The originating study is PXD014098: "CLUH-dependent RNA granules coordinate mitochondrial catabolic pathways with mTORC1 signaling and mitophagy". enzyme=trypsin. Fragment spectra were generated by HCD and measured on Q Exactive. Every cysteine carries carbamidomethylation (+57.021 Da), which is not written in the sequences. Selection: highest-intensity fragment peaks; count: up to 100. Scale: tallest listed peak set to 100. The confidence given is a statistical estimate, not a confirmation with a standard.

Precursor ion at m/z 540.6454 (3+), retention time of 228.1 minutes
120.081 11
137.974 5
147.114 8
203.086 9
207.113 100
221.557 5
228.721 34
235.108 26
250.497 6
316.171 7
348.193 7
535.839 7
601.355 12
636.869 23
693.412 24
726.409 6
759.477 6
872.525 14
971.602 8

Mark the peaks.
ion	m/z
y1	147.11
y7	872.53
y8	971.60
y9²⁺	535.84
y10²⁺	601.36
y11²⁺	636.87
y12²⁺	693.41
b2	235.11
b3	348.19
a2	207.11
internal AM	203.09
internal LAM	316.17
Imm-F	120.08

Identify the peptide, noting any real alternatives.
SFLAMVVDIVRELK
ID confidence: high